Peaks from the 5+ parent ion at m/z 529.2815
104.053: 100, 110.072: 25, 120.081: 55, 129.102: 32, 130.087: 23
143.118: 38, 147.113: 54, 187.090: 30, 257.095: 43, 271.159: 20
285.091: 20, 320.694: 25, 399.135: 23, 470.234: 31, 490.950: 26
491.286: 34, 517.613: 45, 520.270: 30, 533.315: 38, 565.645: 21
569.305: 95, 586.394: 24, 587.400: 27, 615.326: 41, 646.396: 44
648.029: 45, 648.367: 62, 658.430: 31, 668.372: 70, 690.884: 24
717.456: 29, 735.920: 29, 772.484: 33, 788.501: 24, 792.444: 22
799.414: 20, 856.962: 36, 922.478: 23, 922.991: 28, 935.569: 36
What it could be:
* TPRDVVMMENFHHIFATLSRLK (prob. 0.90)
PTMs: none | Intensity explained: 49% | Cleavages seen: 10 of 21 | Residues the ladder does not order: T1-D4, N10-I14, T17-L21
Peak assignments: [(147.11, "y1"), (717.46, "y6"), (788.50, "y7"), (935.57, "y8"), (792.44, "y13²⁺"), (856.96, "y14²⁺"), (922.48, "y15²⁺"), (615.33, "y15³⁺"), (470.23, "b4"), (569.31, "b5"), (668.37, "b6"), (799.41, "b7"), (129.10, "y1-H2O"), (130.09, "y1-NH3"), (104.05, "M immonium"), (110.07, "H immonium"), (120.08, "F immonium")]

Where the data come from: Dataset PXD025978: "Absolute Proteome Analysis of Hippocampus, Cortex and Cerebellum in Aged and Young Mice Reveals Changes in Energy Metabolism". Material from Mus musculus was analysed. Sample conditions: strain: C57BL/10J; extract: SDS lysate, MED FASP LysC and trypsin digest. Protease: trypsin. Fragment spectra were generated by HCD and measured on Q Exactive HF.